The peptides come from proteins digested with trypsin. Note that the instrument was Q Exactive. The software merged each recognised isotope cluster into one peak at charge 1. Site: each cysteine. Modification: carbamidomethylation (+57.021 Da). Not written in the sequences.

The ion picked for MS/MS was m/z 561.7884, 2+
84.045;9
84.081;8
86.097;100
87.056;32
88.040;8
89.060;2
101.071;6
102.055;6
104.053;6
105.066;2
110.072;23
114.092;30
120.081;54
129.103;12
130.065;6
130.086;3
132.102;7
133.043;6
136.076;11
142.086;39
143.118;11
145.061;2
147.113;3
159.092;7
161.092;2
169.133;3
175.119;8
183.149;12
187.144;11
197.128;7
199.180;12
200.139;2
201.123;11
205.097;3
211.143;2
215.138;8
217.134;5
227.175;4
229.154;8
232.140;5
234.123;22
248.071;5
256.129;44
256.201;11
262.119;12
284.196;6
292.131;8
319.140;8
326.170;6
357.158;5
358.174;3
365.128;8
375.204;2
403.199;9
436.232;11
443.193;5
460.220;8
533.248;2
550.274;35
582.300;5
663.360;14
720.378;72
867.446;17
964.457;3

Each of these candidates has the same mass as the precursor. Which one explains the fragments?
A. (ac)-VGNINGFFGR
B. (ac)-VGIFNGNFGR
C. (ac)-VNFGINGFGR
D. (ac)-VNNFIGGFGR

C
Looking at matched b and y ions, we get 3 for A, 4 for B, 11 for C and 6 for D.

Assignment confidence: 99%
Explained peaks: 86.097 (L/I immonium), 87.056 (N immonium), 114.092 (a1), 120.081 (F immonium), 142.086 (b1), 175.119 (y1), 205.097 (int(FG)), 232.140 (y2), 234.123 (int(NF-28)), 256.129 (b2), 262.119 (int(NF)), 319.140 (int(NFG)), 375.204 (a3), 403.199 (b3), 436.232 (y4), 443.193 (b4-17), 460.220 (b4), 533.248 (y5-17), 550.274 (y5), 663.360 (y6), 720.378 (y7), 867.446 (y8), 964.457 (y9-17)